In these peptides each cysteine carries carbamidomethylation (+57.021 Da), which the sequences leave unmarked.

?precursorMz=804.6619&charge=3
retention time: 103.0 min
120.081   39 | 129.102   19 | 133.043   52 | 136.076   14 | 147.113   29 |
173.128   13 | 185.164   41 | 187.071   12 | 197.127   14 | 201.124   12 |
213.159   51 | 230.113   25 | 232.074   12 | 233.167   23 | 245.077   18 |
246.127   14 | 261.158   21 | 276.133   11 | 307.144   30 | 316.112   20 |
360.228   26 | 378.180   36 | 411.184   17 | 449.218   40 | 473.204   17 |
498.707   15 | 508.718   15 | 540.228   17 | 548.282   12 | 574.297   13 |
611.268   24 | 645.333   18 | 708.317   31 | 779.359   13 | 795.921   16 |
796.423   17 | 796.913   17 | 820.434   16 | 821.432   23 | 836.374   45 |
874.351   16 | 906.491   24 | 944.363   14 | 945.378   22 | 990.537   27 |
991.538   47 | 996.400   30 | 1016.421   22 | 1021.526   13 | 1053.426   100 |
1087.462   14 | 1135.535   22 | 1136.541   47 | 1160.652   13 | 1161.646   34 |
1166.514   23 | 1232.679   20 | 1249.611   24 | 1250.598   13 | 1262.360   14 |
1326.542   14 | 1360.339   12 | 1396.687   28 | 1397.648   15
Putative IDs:
#1 (pyro)-QIADEAM(ox)DAAACIGCGACVAACK | firm, 99%
Modifications: cyclisation to pyroglutamate on the N-terminus and oxidation on M7 | Chemical formula: C94H154N28O36S5 | Calculated monoisotopic mass: 2410.9684 Da | Precursor mass error: -1.9 ppm | Cleavages seen: 16 of 22 | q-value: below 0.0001
Identified fragments: [(1053.426, "y10"), (133.043, "immonium C(cam)"), (836.374, "y8"), (449.218, "y4"), (378.180, "y3"), (708.317, "y6"), (307.144, "y2"), (996.400, "y9"), (147.113, "y1"), (611.268, "b6"), (1166.514, "y11"), (316.112, "int. ADE"), (129.102, "y1-H2O"), (411.184, "b4"), (540.228, "b5"), (498.707, "y9++"), (1326.542, "y12"), (944.363, "b9"), (197.127, "a2"), (779.359, "y7"), (548.282, "y5")]

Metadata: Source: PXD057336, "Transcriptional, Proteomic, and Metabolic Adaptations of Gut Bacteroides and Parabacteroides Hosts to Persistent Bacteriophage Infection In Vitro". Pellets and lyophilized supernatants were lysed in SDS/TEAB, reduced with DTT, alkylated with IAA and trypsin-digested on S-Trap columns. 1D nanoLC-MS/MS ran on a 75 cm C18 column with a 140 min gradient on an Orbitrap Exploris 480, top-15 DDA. Enzyme: trypsin. Spectra from Orbitrap Exploris 480, fragmentation method HCD.